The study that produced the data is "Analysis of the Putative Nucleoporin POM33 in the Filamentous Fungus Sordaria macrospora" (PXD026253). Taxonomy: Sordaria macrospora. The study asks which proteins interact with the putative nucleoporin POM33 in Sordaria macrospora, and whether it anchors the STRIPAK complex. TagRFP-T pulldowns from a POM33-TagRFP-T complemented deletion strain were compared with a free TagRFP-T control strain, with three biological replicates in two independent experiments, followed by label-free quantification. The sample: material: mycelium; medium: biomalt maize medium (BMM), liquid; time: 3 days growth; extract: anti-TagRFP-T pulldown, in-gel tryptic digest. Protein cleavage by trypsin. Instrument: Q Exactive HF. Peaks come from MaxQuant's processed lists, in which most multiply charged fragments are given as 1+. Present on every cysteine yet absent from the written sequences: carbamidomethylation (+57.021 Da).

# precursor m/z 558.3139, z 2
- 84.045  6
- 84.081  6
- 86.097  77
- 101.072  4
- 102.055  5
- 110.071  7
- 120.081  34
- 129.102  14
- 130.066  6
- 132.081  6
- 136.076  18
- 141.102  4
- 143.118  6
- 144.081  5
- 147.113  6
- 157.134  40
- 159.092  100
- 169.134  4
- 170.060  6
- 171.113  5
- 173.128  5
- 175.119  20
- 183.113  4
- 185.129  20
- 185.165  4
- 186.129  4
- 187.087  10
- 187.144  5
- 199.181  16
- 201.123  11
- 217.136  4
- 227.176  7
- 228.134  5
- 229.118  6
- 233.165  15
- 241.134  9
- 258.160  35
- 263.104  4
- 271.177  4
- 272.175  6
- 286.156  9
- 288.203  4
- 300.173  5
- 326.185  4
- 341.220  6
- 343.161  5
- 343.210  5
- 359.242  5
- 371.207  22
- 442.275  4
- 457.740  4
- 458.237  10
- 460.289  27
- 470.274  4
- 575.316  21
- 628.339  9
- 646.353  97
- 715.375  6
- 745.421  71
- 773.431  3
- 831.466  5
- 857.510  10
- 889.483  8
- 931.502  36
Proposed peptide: ALWVADTALR 99%
Error: -0.2 ppm
Matched intensity: 68%
Cleavages seen: 8 of 9
Protein's organism: Sordaria macrospora
Measured neutral mass: 1114.613 Da
Ions assigned: 86.10 [imm(L/I)], 143.12 [internal VA-CO], 157.13 [a2], 159.09 [imm(W)], 171.11 [internal VA], 175.12 [y1], 185.13 [b2], 258.16 [internal WV-CO], 271.18 [y2-NH3], 272.18 [internal LW-CO], 286.16 [internal WV], 288.20 [y2], 300.17 [internal LW], 343.21 [a3], 359.24 [y3], 371.21 [b3], 442.28 [y4-H2O], 457.74 [y8-NH3²⁺], 460.29 [y4], 470.27 [b4], 575.32 [y5], 628.34 [y6-H2O], 646.35 [y6], 745.42 [y7], 931.50 [y8]